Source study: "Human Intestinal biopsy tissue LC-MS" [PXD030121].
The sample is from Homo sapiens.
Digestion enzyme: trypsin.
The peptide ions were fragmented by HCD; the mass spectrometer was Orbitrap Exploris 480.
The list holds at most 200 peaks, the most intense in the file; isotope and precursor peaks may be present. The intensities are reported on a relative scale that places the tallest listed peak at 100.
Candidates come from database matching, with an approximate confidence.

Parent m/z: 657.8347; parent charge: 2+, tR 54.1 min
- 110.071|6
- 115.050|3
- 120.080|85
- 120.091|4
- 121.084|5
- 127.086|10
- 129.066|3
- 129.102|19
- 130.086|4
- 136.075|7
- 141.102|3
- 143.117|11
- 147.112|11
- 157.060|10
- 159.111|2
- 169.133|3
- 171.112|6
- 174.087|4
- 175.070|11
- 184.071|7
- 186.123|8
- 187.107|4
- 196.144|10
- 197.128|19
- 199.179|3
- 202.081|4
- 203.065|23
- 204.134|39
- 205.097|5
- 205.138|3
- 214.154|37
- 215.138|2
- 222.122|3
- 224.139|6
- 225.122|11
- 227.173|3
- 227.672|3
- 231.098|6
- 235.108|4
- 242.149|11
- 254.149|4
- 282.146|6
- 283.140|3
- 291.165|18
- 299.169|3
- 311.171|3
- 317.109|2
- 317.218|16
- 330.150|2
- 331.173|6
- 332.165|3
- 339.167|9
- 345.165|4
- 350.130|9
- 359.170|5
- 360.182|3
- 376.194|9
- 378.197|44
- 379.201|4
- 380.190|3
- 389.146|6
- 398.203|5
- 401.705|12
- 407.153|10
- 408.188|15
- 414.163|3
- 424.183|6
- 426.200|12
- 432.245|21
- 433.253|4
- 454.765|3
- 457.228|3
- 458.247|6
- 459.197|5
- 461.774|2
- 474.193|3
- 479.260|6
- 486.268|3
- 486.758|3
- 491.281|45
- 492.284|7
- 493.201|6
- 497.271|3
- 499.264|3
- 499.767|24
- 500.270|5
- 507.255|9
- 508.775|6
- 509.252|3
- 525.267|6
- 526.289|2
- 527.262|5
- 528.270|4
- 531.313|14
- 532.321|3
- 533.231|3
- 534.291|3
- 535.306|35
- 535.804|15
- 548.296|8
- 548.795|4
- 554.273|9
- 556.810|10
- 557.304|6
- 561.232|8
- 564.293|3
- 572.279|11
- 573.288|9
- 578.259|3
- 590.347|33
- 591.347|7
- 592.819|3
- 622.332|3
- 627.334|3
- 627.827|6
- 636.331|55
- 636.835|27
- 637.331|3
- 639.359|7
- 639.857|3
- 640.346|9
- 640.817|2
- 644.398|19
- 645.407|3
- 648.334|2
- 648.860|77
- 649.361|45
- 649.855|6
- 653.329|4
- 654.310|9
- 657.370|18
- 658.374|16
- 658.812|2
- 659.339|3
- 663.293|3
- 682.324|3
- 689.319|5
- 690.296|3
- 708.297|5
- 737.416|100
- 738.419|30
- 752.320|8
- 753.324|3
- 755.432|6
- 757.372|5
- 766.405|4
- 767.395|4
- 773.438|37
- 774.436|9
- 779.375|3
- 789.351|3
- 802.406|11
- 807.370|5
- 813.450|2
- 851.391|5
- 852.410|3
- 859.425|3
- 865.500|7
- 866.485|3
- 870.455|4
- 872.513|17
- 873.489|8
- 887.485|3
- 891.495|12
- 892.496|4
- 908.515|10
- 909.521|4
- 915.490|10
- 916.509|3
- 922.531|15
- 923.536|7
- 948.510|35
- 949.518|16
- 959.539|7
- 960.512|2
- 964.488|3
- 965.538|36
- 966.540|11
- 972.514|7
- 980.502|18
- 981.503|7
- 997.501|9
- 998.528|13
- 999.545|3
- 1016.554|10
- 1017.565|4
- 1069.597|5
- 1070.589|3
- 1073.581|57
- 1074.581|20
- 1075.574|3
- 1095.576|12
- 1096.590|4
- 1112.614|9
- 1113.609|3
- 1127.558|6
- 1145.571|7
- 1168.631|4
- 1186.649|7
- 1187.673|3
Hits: {"SDFGK[Carbamyl]FVLSSGK": "very likely"}
PTMs: carbamylation on K5; Chemical formula: C59H91N15O19; Theoretical neutral mass: 1313.6616 Da; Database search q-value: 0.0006; Species: Homo sapiens; Precursor neutral mass: 1313.655 Da; Order not shown by the fragments: S1-D2
Labelled peaks: {"120.080": "immonium F", "121.084": "immonium F isotope", "129.102": "y1-18", "130.086": "y1-17", "147.112": "y1", "175.070": "a2", "186.123": "y2-18", "187.107": "y2-17", "203.065": "b2", "204.134": "y2", "205.138": "y2 isotope", "291.165": "y3", "350.130": "b3", "360.182": "y4-18", "376.194": "int(FGK[Carbamyl])", "378.197": "y4", "379.201": "y4 isotope", "389.146": "b4-18", "407.153": "b4", "454.765": "y8^2+", "491.281": "y5", "492.284": "y5 isotope", "548.296": "y10-17^2+", "548.795": "y10-17^2+ isotope", "556.810": "y10^2+", "561.232": "b5-17", "578.259": "b5", "590.347": "y6", "591.347": "y6 isotope", "708.297": "b6-17", "737.416": "y7", "738.419": "y7 isotope", "807.370": "b7-17", "891.495": "y8-17", "892.496": "y8-17 isotope", "908.515": "y8", "909.521": "y8 isotope", "948.510": "y9-17", "949.518": "y9-17 isotope", "965.538": "y9", "966.540": "y9 isotope", "1095.576": "y10-17", "1112.614": "y10", "1113.609": "y10 isotope"}